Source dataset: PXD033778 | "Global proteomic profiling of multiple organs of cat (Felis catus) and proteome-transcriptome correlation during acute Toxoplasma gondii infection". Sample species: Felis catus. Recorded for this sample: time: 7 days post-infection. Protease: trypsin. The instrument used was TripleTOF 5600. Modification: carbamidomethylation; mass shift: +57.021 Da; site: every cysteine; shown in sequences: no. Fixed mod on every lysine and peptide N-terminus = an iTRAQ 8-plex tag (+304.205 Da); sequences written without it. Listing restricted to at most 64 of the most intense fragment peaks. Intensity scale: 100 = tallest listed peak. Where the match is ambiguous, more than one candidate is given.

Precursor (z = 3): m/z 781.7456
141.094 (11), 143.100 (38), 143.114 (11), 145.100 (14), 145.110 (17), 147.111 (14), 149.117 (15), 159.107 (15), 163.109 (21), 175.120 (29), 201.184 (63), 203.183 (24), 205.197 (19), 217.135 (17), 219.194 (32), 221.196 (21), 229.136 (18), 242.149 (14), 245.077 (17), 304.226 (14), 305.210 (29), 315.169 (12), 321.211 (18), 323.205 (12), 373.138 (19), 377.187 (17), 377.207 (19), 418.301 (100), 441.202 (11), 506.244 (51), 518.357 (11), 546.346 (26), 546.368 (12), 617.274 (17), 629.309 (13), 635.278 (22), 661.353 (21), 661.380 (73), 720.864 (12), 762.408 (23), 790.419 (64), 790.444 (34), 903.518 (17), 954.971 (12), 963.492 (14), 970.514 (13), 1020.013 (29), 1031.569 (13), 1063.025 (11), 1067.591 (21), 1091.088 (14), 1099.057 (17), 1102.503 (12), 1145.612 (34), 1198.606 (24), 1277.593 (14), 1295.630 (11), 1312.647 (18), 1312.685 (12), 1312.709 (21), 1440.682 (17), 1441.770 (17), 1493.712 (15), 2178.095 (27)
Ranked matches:
- LQDEIQNMKEEMAR (very strong)
Mods: only the fixed ones
Theoretical neutral mass: 2342.2184 Da
Error: -1.5 ppm
Intensity explained: 42%
Backbone bonds with an ion: 11 of 13
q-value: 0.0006
From protein: Vimentin (VIM, A0ABI7YXG4)
Protein positions: 365-378
Organism: Felis catus
Explained peaks:
  175.120 y1
  506.244 y4
  635.278 y5
  1067.591 y6
  1198.606 y7
  1312.647 y8
  720.864 y9^2
  418.301 b1
  546.346 b2
  661.380 b3
  790.419 b4
  903.518 b5
  1031.569 b6
  1145.612 b7
  617.274 y5-H2O
  1295.630 y8-NH3
  954.971 y13-NH3^2
  518.357 a2
  373.138 internal QDE
  305.210 cleaved tag